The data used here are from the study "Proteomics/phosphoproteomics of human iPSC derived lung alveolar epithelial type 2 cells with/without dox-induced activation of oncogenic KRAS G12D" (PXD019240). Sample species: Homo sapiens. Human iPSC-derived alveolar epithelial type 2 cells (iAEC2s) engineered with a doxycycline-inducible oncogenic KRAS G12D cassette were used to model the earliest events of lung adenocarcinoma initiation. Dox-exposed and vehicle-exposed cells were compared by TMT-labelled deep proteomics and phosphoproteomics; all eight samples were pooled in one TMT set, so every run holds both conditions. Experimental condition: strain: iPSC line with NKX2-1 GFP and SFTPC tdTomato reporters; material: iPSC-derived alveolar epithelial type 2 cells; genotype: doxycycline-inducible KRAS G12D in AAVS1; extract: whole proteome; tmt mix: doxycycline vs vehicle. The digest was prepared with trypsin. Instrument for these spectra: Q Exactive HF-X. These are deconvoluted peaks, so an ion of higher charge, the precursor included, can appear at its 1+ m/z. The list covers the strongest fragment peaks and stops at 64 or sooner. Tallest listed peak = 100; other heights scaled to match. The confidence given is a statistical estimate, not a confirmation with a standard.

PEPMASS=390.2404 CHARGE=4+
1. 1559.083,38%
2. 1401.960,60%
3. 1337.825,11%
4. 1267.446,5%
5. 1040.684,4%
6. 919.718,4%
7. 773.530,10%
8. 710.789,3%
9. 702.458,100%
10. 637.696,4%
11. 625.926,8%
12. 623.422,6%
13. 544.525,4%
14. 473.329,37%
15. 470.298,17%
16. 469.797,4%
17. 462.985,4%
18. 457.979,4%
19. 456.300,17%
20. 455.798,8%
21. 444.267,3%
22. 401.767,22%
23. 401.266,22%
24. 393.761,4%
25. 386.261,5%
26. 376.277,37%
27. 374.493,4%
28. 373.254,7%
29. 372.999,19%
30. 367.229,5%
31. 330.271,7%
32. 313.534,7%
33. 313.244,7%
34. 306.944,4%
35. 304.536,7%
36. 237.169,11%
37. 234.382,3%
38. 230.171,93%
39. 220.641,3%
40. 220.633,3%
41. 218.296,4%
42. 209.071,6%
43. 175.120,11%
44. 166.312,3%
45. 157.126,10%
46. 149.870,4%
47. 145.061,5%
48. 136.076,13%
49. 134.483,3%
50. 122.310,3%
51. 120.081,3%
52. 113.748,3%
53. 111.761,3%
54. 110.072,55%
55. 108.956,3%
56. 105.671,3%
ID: [TMT6plex]-K[TMT6plex]DVHM[Oxidation]PK[TMT6plex] (confident)
PTMs: a TMT 6/10/11-plex tag on the N-terminus, a TMT 6/10/11-plex tag on K1, oxidation on M5 and a TMT 6/10/11-plex tag on K7 | Precursor mass error: +0.5 ppm | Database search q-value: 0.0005 | Observed mass: 1556.932 Da
Fragment ions:
m/z 110.072: imm. H
m/z 230.171: tag ion
m/z 237.169: y2++
m/z 313.534: b4+++
m/z 376.277: y1
m/z 401.266: b3++
m/z 401.767: b3++ M+1
m/z 456.300: y2-NH3
m/z 469.797: b4++
m/z 473.329: y2
m/z 702.458: b2
m/z 773.530: a3